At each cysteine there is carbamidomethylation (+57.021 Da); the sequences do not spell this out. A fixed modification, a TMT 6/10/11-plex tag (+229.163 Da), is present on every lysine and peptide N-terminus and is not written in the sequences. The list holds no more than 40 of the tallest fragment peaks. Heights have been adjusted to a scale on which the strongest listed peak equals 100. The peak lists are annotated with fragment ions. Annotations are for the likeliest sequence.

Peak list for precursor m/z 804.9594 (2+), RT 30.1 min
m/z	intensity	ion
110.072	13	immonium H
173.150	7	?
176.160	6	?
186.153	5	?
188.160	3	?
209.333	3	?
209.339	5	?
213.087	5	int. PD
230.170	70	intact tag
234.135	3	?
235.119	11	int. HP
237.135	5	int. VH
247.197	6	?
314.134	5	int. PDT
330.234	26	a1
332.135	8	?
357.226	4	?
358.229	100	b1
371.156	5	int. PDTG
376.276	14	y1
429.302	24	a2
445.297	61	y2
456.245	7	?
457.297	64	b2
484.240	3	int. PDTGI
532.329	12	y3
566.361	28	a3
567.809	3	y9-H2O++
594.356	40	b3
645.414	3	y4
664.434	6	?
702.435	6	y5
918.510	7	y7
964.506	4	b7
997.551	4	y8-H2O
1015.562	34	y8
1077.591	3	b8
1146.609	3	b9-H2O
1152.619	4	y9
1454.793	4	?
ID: QVHPDTGISS[-18.0106]K
Probability: 85%
Other contenders: none found
Formula: C65[13C]8H119N17[15N]2O21
Theoretical neutral mass: 1607.9037 Da
Intensity explained: 89%

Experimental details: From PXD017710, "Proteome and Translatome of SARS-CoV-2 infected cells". organism=Homo sapiens. Sample details: run type: fraction series; material: cells; fraction: 7. Digestion of the proteins employed trypsin. Acquisition: HCD on Q Exactive HF.